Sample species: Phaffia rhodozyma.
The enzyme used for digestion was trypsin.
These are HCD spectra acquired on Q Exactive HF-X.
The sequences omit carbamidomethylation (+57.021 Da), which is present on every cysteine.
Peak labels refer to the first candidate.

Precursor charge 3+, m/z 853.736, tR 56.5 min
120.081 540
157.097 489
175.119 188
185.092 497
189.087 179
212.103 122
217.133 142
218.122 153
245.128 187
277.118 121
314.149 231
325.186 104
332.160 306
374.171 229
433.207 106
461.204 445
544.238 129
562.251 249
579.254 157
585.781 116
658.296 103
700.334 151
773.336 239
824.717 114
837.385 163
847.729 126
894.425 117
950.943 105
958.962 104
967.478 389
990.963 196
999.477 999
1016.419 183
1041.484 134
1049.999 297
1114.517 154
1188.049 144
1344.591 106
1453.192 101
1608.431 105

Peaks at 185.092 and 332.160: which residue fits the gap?
Taking the difference yields 147.068, in agreement with phenylalanine (F), residue mass 147.068.

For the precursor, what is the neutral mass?
Neutral mass = 3 × (m/z − 1.00728) = 2558.186 Da.

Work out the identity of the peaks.
175.119 (y1), 579.254 (y4), 1016.419 (y8), 1344.591 (y11), 837.385 (y13²⁺), 950.943 (y15²⁺), 999.477 (y16²⁺), 1049.999 (y17²⁺), 1114.517 (y18²⁺), 1188.049 (y19²⁺), 824.717 (y20³⁺), 185.092 (b2), 332.160 (b3), 461.204 (b4), 562.251 (b5), 773.336 (b7), 990.963 (b17²⁺), 967.478 (y16-CH4SO²⁺), 1041.484 (y17-NH3²⁺), 314.149 (b3-H2O), 544.238 (b5-H2O), 157.097 (a2), 433.207 (a4), 847.729 (precursor-H2O³⁺), 212.103 (internal PN), 217.133 (internal PF-CO), 245.128 (internal PF), 277.118 (internal FE), 325.186 (internal PNL), 374.171 (internal PFE), 120.081 (immonium F)

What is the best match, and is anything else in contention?
SPFETPNLSK(+114.04)TNLNEGHQM(+15.99)ER
Assignment confidence: very high